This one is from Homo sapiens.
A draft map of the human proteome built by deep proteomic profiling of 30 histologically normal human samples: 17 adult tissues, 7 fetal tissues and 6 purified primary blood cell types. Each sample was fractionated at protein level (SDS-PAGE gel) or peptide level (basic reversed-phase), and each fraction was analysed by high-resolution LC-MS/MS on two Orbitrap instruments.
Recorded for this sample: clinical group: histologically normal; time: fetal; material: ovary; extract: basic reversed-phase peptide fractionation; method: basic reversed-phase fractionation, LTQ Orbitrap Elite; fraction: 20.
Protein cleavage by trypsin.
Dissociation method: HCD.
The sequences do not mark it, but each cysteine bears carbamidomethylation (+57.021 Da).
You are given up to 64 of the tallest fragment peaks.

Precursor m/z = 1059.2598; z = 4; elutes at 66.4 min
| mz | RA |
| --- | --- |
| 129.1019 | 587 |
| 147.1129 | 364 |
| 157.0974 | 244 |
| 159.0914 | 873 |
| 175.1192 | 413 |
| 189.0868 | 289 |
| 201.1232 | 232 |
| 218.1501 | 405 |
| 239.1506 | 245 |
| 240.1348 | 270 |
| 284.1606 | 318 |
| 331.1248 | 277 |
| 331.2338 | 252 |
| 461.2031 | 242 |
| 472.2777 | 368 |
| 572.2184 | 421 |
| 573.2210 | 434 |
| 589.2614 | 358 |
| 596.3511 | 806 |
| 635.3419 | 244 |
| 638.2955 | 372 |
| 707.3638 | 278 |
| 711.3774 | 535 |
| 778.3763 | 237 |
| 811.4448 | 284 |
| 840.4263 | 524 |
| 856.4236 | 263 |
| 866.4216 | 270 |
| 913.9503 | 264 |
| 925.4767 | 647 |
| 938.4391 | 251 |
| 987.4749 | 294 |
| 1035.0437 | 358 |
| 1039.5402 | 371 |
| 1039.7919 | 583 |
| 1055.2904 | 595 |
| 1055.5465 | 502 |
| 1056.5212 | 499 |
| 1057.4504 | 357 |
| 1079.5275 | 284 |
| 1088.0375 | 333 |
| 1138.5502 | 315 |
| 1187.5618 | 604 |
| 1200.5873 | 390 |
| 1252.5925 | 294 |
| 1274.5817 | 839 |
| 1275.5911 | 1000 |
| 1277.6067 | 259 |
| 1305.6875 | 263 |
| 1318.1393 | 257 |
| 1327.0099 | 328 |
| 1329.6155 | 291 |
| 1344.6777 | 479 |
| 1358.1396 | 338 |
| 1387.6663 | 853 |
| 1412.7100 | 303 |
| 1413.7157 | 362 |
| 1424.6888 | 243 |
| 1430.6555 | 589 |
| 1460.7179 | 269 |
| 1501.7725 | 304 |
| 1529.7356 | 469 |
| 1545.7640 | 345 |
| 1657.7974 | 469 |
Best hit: TSLGPNGLDKMMVDKDGDVTVTNDGATILSMMDVDHQIAK with an M+1 precursor (0.70) or TSLGPN(+0.98)GLDKMMVDKDGDVTVTNDGATILSMMDVDHQIAK (0.15)
Protein's organism: Homo sapiens
Observed mass: 4233.010 Da (M+1 peak)
Interpreted peaks, assuming the first: 147.1129 -> y1, 218.1501 -> y2, 331.2338 -> y3, 596.3511 -> y5, 711.3774 -> y6, 925.4767 -> y8, 1056.5212 -> y9, 1187.5618 -> y10, 1274.5817 -> y11, 1387.6663 -> y12, 189.0868 -> b2, 1344.6777 -> b13, 987.4749 -> b19^2, 1252.5925 -> b24^2, 129.1019 -> y1-H2O, 201.1232 -> y2-NH3, 856.4236 -> y16-H2O^2, 913.9503 -> y17-H2O^2, 284.1606 -> b3-H2O, 1358.1396 -> b27-H2O^2, 331.1248 -> internal TND, 1275.5911 -> y11 iso1